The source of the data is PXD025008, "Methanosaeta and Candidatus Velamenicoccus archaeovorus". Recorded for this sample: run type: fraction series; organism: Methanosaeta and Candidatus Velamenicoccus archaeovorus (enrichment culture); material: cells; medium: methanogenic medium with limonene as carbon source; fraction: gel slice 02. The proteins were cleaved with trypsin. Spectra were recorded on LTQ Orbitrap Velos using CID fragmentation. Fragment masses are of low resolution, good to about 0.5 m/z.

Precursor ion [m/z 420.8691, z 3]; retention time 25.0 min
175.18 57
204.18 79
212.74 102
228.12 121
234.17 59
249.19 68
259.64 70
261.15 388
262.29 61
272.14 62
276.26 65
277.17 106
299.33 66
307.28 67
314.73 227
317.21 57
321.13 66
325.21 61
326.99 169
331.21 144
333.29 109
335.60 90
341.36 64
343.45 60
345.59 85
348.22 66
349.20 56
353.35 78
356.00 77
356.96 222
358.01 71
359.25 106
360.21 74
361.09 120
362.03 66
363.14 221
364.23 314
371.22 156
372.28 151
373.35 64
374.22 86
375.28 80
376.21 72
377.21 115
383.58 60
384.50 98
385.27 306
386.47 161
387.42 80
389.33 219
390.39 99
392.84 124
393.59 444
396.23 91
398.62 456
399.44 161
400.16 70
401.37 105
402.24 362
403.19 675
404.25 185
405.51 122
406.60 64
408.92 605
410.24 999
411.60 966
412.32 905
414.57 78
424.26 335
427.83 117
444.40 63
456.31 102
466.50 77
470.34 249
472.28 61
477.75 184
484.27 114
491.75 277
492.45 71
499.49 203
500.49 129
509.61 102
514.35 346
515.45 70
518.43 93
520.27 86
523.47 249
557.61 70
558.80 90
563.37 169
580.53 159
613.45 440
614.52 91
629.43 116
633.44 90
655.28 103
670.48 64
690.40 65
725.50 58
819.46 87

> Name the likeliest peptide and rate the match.
KFIEDGM[+15.9949]YGGK [99%]

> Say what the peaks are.
204.18 y2+, 261.15 y3+, 424.26 y4+, 314.73 y6++, 276.26 b2+, 389.33 b3+, 518.43 b4+, 633.44 b5+, 317.21 b5++, 690.40 b6+, 371.22 b3-H2O+, 410.24 b7-H2O++